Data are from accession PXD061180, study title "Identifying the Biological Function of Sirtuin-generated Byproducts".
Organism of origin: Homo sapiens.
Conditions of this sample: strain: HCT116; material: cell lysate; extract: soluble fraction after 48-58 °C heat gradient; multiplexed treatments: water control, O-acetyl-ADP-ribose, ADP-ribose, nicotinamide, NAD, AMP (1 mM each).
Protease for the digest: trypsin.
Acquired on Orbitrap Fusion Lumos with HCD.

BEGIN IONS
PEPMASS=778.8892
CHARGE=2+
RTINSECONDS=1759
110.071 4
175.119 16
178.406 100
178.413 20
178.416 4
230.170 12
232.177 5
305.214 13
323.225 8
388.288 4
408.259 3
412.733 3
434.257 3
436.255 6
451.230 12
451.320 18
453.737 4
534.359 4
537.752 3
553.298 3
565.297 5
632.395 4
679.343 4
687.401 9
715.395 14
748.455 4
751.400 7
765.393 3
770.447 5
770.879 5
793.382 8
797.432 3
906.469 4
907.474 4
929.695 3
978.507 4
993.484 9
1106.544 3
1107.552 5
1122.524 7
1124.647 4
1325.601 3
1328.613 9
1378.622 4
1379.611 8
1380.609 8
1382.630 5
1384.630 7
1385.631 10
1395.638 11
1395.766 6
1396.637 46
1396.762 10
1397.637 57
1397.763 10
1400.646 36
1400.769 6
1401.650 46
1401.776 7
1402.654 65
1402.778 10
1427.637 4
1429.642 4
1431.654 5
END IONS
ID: [TMTpro]-MENNLAEFER (confidence 0.90)
Chemical formula: C60[13C]7H106N16[15N]2O22S
Calculated monoisotopic mass: 1555.7625 Da
Mass error: +0.8 ppm
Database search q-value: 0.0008
Order taken from the database: A6-E7, F8-E9
Fragment ions:
y1	175.119
intact tag	305.214
y3	451.230
b4	793.382
b1	436.255
b2	565.297
b7 iso1	1107.552
b3	679.343
b5 iso1	907.474
b5	906.469
b7	1106.544
a4	765.393
a1	408.259